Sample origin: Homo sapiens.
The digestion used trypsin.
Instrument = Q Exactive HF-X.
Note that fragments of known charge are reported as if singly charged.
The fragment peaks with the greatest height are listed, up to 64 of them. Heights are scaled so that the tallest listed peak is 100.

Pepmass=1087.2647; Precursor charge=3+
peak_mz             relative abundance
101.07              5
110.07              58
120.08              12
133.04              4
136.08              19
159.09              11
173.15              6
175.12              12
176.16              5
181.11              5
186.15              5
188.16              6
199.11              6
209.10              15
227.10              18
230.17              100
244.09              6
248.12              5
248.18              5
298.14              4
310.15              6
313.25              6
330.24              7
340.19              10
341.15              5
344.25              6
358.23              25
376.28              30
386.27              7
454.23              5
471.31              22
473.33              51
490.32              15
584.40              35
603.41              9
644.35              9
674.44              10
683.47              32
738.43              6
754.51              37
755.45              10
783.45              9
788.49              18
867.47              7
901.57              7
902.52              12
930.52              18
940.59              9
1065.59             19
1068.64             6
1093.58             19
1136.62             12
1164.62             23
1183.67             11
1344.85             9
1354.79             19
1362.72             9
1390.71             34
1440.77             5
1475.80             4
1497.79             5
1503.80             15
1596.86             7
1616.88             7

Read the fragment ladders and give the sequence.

A precursor at m/z 1087.2647 with charge 3+ means a neutral mass of 3258.772 Da.

In the y series, reading runs from the C-terminus and begins at water plus a proton (19.018):
y1 376.28: +357.26 = K(+229.16)
y2 490.32: +114.04 = N
y3 603.41: +113.09 = L/I
y4 674.44: +71.03 = A
y5 788.49: +114.05 = N
y6 901.57: +113.08 = L/I
y ion 1354.79: +453.22 = a gap (residues unknown)
Whole peptide (MH+) minus the last y ion: 1904.99 = a gap (residues unknown)

The b ladder begins at 1.007 (a proton) and is read from the N-terminus:
b1 358.23: +357.22 = Q with the terminal +229.16
b2 471.31: +113.08 = L/I
b3 584.40: +113.09 = L/I
b4 683.47: +99.07 = V
b5 754.51: +71.04 = A
b6 940.59: +186.08 = W
b7 1068.64: +128.05 = Q
b8 1183.67: +115.03 = D
b10 1440.77: +257.10 = a gap that may be A + W, or C(+57.02) + P, or E + Q (this step gives no order)
b11 1497.79: +57.02 = G
b12 1596.86: +99.07 = V

The complement of y 1354.79 lies 309.14 from b 1596.86: a gap (residues unknown)

Combined: (+229.16)-QLLVAWQD<257.10>GV<309.14><453.22>LNALNK(+229.16). These steps give only the mass of each gap. L stands for leucine or isoleucine, which have the same mass.

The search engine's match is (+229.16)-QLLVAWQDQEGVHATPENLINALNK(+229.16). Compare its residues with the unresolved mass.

- QE: calculated 257.101, observed 257.10
- HAT: calculated 309.144, observed 309.14
- PENL: calculated 453.222, observed 453.22
Total: 3258.777 Da calculated, 3258.772 Da from the precursor.

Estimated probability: 0.99
Peak annotations:
* 101.07 = immonium Q
* 110.07 = immonium H
* 159.09 = immonium W
* 181.11 = internal HA-CO
* 199.11 = internal TP
* 209.10 = internal HA
* 227.10 = internal PE
* 230.17 = intact tag
* 244.09 = internal QD
* 310.15 = internal HAT
* 330.24 = a1
* 341.15 = internal PEN
* 358.23 = b1
* 376.28 = y1
* 454.23 = internal PENL
* 471.31 = b2
* 490.32 = y2
* 584.40 = b3
* 603.41 = y3
* 674.44 = y4
* 683.47 = b4
* 754.51 = b5
* 788.49 = y5
* 867.47 = b13²⁺
* 901.57 = y6
* 940.59 = b6
* 1068.64 = b7
* 1183.67 = b8
* 1354.79 = y10
* 1440.77 = b10
* 1497.79 = b11
* 1596.86 = b12